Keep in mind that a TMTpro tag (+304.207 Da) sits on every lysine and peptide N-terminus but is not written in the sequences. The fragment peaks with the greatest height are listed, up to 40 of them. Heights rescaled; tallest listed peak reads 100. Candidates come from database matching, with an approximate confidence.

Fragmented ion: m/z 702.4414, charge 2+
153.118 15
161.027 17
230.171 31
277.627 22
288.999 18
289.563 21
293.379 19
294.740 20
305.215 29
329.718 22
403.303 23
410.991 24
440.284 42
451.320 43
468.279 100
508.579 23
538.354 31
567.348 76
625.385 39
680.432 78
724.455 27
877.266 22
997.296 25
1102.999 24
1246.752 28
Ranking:
#1 YVIVSSK (confident)
Mods: only the fixed ones | Formula: C53[13C]14H112N10[15N]4O17 | Calculated monoisotopic mass: 1402.8681 Da | Precursor error: +0.1 ppm | Explained intensity: 57% | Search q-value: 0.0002 | Species: Mus musculus | Order not fixed by the main ion series: none
Peaks accounted for: 305.215 (intact tag), 440.284 (a1), 451.320 (y1), 468.279 (b1), 538.354 (y2), 567.348 (b2), 625.385 (y3), 680.432 (b3), 724.455 (y4)

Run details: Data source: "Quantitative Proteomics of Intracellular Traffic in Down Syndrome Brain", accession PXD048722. The sample originates from Mus musculus. Experimental condition: strain: Ts65Dn x B6C3F1 offspring; material: cerebral cortex synaptic fraction; extract: Triton-insoluble synaptic fraction. The digesting enzyme was trypsin. Source instrument: Orbitrap Fusion.